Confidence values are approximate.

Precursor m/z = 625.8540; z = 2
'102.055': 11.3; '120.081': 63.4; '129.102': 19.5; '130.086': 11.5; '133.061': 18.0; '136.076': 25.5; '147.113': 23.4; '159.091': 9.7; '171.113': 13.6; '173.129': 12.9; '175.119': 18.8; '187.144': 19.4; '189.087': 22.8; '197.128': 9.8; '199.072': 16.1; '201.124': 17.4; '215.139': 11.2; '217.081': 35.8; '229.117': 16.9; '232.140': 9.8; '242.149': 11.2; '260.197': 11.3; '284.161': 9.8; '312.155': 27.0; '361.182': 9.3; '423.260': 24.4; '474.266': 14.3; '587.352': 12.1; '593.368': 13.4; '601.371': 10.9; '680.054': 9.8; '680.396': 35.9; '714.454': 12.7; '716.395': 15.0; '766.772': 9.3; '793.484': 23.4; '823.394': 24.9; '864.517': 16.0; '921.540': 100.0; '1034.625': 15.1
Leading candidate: DTIGALSGIYLK, probability 0.99
Precursor error: +1.3 ppm | Matched intensity: 65% | Measured neutral mass: 1249.693 Da | Stretches of unproven order: D1-T2, G8-I9
Fragment ions: y1-H2O+ (129.102) | y1-NH3+ (130.086) | imm. Y (136.076) | y1+ (147.113) | internal IG (171.113) | internal LS-CO (173.129) | internal TI-CO (187.144) | a2+ (189.087) | internal TI-H2O (197.128) | b2-H2O+ (199.072) | internal LS (201.124) | internal TI (215.139) | b2+ (217.081) | internal IGA (242.149) | y2+ (260.197) | b3-H2O+ (312.155) | y3+ (423.260) | y5+ (593.368) | y6+ (680.396) | y7+ (793.484) | y8+ (864.517) | y9+ (921.540) | y10+ (1034.625)

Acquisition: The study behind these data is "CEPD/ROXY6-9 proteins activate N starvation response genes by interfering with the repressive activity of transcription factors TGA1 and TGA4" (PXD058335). Taxon: Arabidopsis thaliana. The sample: strain: Col-0; material: root; treatment: biotin 150 µM, 1 h; extract: streptavidin pull-down of biotinylated proteins. Digestion was done with trypsin. Spectra were acquired on Q Exactive HF. Processing: isotope clusters collapsed and converted to charge 1; other peaks left as measured.